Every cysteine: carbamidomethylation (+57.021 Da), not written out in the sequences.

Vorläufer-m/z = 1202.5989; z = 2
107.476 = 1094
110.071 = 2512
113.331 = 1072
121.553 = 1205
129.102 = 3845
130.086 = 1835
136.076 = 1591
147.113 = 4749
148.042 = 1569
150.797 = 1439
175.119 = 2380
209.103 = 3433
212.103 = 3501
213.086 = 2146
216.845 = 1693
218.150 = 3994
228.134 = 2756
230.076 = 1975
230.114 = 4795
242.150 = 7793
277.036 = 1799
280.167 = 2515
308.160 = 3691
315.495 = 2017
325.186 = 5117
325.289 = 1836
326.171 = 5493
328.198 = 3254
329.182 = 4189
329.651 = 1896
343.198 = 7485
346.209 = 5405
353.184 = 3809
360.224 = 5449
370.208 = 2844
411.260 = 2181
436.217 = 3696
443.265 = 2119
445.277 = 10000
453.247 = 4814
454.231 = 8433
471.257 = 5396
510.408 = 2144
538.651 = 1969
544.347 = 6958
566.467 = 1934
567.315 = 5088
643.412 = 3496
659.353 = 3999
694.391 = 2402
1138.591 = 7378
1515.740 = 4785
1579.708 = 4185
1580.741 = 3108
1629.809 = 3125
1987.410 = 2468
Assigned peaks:
- 147.11: y1
- 218.15: y2
- 346.21: y3
- 445.28: y4
- 544.35: y5
- 643.41: y6
- 230.11: b2
- 343.20: b3
- 471.26: b4
- 129.10: y1-H2O
- 130.09: y1-NH3
- 328.20: y3-H2O
- 329.18: y3-NH3
- 212.10: b2-H2O
- 213.09: b2-NH3
- 325.19: b3-H2O
- 326.17: b3-NH3
- 453.25: b4-H2O
- 454.23: b4-NH3
- 567.32: b5-NH3
- 694.39: b6-H2O
- 443.27: a4
- 228.13: VQ internal
- 230.08: DN internal
- 242.15: LQ internal
- 370.21: QIQ internal
Peptide call: QTLQIQLSSDNEM(ox)QEVVVQAK
Match confidence: 99%
Modified residues: oxidation on M13
Molecular formula: C100H170N28O38S
Measured neutral mass: 2403.183 Da
Order not fixed by the main ion series: Q1-T2, I5-E15

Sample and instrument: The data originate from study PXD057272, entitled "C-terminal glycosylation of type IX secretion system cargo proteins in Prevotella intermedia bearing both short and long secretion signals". Sample from Prevotella intermedia ATCC 25611 = DSM 20706. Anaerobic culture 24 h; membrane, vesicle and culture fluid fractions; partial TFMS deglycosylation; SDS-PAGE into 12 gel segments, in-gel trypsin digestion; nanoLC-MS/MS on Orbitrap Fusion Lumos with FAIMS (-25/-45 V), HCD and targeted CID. The sample: strain: ATCC 25611; medium: brain-heart infusion and tryptic soy broth with hemin, vitamin K and cysteine; time: 24 h growth. Enzyme: trypsin. The peptides were measured on Orbitrap Fusion Lumos.